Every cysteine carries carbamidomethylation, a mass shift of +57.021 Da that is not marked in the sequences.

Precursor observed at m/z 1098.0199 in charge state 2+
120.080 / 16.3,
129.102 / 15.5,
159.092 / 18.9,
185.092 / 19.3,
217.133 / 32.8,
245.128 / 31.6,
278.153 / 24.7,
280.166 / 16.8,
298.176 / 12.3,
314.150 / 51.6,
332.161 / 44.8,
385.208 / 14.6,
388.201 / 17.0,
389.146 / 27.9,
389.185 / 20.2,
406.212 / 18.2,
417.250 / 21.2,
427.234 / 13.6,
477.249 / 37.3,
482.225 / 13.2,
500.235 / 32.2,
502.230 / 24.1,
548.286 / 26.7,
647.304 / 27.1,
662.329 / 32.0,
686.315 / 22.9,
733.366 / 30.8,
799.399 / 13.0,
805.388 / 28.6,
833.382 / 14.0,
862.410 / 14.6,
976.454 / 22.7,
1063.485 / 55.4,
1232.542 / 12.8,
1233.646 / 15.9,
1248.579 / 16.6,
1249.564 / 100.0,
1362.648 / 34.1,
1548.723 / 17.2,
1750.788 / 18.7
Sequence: FPSISDWIWSNQ(+0.98)ANAAQMK [probable, 85%]; FPSISDWIWSN(+0.98)QANAAQMK [unlikely, 15%]
Modifications: deamidation on Q12
Elemental formula: C99H143N25O30S
Calculated monoisotopic mass: 2194.0153 Da
Precursor error: +4.5 ppm
Intensity explained: 92%
Assignments (top candidate): 120.080 = imm. F, 129.102 = y1-H2O, 159.092 = imm. W, 185.092 = int. PS, 217.133 = a2, 245.128 = b2, 278.153 = y2, 280.166 = int. PSI-H2O, 298.176 = int. PSI, 314.150 = b3-H2O, 332.161 = b3, 385.208 = int. PSIS, 388.201 = y3-H2O, 389.146 = int. SDW, 389.185 = y3-NH3, 406.212 = y3, 427.234 = b4-H2O, 477.249 = y4, 500.235 = int. PSISD, 502.230 = int. ISDW, 548.286 = y5, 647.304 = b6, 662.329 = y6, 686.315 = int. PSISDW, 733.366 = y7, 805.388 = a7, 833.382 = b7, 862.410 = y8, 976.454 = y9, 1063.485 = y10, 1232.542 = y11-NH3, 1249.564 = y11, 1362.648 = y12, 1548.723 = y13, 1750.788 = y15

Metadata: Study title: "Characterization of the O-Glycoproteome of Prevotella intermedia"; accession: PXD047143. Sampled organism(s): Prevotella intermedia ATCC 25611 = DSM 20706. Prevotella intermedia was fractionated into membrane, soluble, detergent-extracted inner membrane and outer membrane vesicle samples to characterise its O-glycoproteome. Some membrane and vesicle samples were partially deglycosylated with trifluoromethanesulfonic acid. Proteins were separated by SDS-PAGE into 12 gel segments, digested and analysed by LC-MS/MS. The sample: strain: ATCC 25611. Digestion enzyme: trypsin. The experiment used Orbitrap Fusion Lumos as its mass spectrometer.